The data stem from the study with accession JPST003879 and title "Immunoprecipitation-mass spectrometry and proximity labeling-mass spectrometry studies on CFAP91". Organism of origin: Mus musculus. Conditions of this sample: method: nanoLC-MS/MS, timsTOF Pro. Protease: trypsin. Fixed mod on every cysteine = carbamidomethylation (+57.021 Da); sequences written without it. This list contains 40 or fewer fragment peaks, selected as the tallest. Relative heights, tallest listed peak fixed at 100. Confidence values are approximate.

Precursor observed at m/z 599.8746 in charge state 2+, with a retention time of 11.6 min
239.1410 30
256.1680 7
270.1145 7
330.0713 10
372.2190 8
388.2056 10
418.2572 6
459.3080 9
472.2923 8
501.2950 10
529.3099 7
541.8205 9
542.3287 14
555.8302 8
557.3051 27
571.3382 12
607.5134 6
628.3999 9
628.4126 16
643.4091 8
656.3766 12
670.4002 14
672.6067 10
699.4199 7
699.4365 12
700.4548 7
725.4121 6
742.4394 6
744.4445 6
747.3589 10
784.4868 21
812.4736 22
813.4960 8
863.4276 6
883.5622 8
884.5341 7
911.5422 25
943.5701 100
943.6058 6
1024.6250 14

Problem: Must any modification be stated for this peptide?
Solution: No reportable modification.

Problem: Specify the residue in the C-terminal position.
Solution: That is arginine (R).

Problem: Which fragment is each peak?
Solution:
* 628.4126 = y6
* 943.5701 = y9
* 472.2923 = y9++
* 571.3382 = b5
* 670.4002 = b6
* 812.4736 = b8
* 911.5422 = b9
* 1024.6250 = b10
* 541.8205 = y10-NH3++
* 557.3051 = internal-PFAVAA

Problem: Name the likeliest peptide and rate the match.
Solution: VRPFAVAAVLR
Conf.: very strong
Close rivals: n/a